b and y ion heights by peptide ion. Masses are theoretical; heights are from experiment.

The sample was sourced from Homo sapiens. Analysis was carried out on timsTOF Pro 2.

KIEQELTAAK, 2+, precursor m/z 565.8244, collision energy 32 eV
{218.150, 689} [y2];
{242.186, 808} [b2];
{289.187, 637} [y3];
{390.235, 370} [y4];
{499.287, 444} [b4];
{503.319, 852} [y5];
{628.330, 481} [b5];
{632.361, 652} [y6];
{741.414, 526} [b6];
{760.420, 378} [y7];
{842.462, 355} [b7];
{889.463, 1000} [y8];
{913.499, 533} [b8];
{984.536, 918} [b9];
{1002.547, 430} [y9]

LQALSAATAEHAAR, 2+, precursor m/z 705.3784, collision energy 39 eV
{313.187, 919} [b3];
{454.252, 952} [y4];
{583.295, 709} [y5];
{654.332, 1000} [y6];
{755.379, 709} [y7];
{826.417, 484} [y8];
{897.454, 871} [y9];
{984.486, 677} [y10];
{1097.570, 145} [y11];
{1168.607, 742} [y12]

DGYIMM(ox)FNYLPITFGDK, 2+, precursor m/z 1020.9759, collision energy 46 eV
{336.119, 798} [b3];
{777.414, 315} [y7];
{874.347, 652} [b7];
{988.390, 101} [b8];
{1053.562, 596} [y9];
{1151.454, 1000} [b9];
{1167.604, 798} [y10];
{1264.538, 629} [b10]

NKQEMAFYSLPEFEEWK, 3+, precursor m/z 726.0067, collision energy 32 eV
{351.666, 459} [b6^2];
{425.200, 522} [b7^2];
{482.724, 766} [y7^2];
{500.246, 383} [b4];
{506.731, 572} [b8^2];
{539.266, 527} [y8^2];
{550.247, 459} [b9^2];
{582.782, 500} [y9^2];
{606.790, 387} [b10^2];
{631.287, 212} [b5];
{655.316, 743} [b11^2];
{702.324, 996} [b6];
{737.848, 423} [y11^2];
{738.346, 545} [y5];
{849.392, 482} [b7];
{867.388, 320} [y6];
{964.441, 1000} [y7];
{967.438, 306} [y15^2];
{1012.456, 419} [b8];
{1015.454, 401} [b16^2];
{1031.485, 284} [y16^2];
{1077.525, 522} [y8];
{1099.488, 437} [b9];
{1164.557, 225} [y9];
{1212.572, 203} [b10];
{1327.620, 90} [y10]

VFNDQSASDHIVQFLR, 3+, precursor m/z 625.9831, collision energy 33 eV
{218.139, 50} [y3^2];
{247.144, 428} [b2];
{288.203, 311} [y2];
{361.187, 428} [b3];
{435.271, 517} [y3];
{456.774, 633} [y7^2];
{476.214, 528} [b4];
{514.288, 511} [y8^2];
{551.233, 483} [b10^2];
{557.804, 544} [y9^2];
{563.330, 311} [y4];
{593.322, 656} [y10^2];
{636.838, 745} [y11^2];
{662.398, 367} [y5];
{700.868, 461} [y12^2];
{758.381, 939} [y13^2];
{775.482, 600} [y6];
{815.403, 517} [y14^2];
{888.937, 1000} [y15^2];
{912.541, 522} [y7];
{1027.568, 406} [y8];
{1114.600, 411} [y9];
{1185.637, 395} [y10];
{1214.544, 355} [b11];
{1272.670, 355} [y11]

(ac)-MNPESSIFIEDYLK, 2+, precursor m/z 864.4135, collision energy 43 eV
{260.197, 139} [y2];
{288.101, 194} [b2];
{385.154, 227} [b3];
{423.260, 128} [y3];
{514.197, 350} [b4];
{538.287, 361} [y4];
{601.229, 140} [b5];
{667.330, 611} [y5];
{688.261, 130} [b6];
{780.414, 395} [y6];
{801.345, 86} [b7];
{927.482, 1000} [y7];
{948.413, 117} [b8];
{1040.566, 602} [y8];
{1127.598, 122} [y9];
{1190.540, 32} [b10];
{1214.630, 406} [y10];
{1343.673, 147} [y11];
{1440.726, 298} [y12]

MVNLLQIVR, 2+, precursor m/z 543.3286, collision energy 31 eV
{345.159, 555} [b3];
{458.243, 459} [b4];
{515.330, 587} [y4];
{628.414, 761} [y5];
{741.498, 725} [y6];
{855.541, 1000} [y7];
{954.609, 431} [y8]

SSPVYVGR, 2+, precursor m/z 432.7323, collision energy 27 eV
{331.209, 93} [y3];
{494.272, 246} [y4];
{593.341, 477} [y5];
{690.393, 1000} [y6];
{777.425, 186} [y7]

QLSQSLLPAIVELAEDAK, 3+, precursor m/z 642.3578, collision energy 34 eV
{329.182, 381} [b3];
{462.219, 426} [y4];
{494.271, 354} [y9^2];
{533.257, 368} [y5];
{544.273, 673} [b5];
{578.316, 624} [y11^2];
{646.341, 336} [y6];
{657.357, 368} [b6];
{770.441, 1000} [b7];
{775.383, 359} [y7];
{842.462, 511} [y16^2];
{874.452, 565} [y8];
{938.531, 444} [b9];
{987.536, 520} [y9];
{1051.615, 282} [b10];
{1058.573, 381} [y10];
{1155.626, 269} [y11];
{1279.726, 148} [b12];
{1381.794, 359} [y13]

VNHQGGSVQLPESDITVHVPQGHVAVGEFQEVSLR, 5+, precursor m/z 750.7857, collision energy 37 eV
{288.203, 773} [y2];
{351.178, 1000} [b3];
{366.206, 57} [y6^2];
{375.235, 574} [y3];
{390.193, 818} [b8^2];
{454.223, 551} [b9^2];
{474.303, 392} [y4];
{479.236, 227} [b4];
{510.765, 705} [b10^2];
{536.258, 153} [b5];
{593.279, 562} [b6];
{603.346, 597} [y5];
{667.328, 653} [b13^2];
{667.359, 489} [y12^2];
{680.311, 523} [b7];
{724.842, 688} [b14^2];
{731.405, 398} [y6];
{735.889, 369} [y13^2];
{779.379, 642} [b8];
{781.384, 460} [b15^2];
{828.429, 773} [y15^2];
{876.955, 540} [y16^2];
{878.473, 591} [y7];
{907.438, 449} [b9];
{926.489, 398} [y17^2];
{995.019, 273} [y18^2];
{1007.516, 222} [y8];
{1020.522, 693} [b10];
{1044.553, 466} [y19^2];
{1048.032, 489} [b20^2];
{1064.537, 256} [y9];
{1095.077, 205} [y20^2];
{1151.619, 426} [y21^2];
{1163.605, 335} [y10];
{1234.643, 381} [y11];
{1252.648, 602} [y23^2];
{1333.711, 898} [y12];
{1365.696, 273} [y25^2];
{1436.720, 415} [b28^2];
{1527.791, 142} [y14]

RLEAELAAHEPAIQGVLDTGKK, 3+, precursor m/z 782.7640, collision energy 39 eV
{433.277, 272} [y4];
{496.270, 526} [b9^2];
{548.304, 451} [y5];
{560.791, 769} [b10^2];
{599.315, 520} [b5];
{613.859, 526} [y12^2];
{644.836, 729} [b12^2];
{678.380, 405} [y13^2];
{712.399, 405} [b6];
{760.456, 647} [y7];
{765.407, 607} [b14^2];
{783.436, 1000} [b7];
{817.478, 52} [y8];
{843.452, 445} [b16^2];
{854.473, 306} [b8];
{945.536, 335} [y9];
{957.508, 139} [b18^2];
{991.532, 116} [b9];
{1036.542, 688} [b20^2];
{1058.620, 468} [y10];
{1095.592, 613} [y21^2];
{1100.590, 486} [b21^2];
{1120.575, 382} [b10];
{1226.710, 324} [y12];
{1355.753, 243} [y13];
{1492.812, 237} [y14]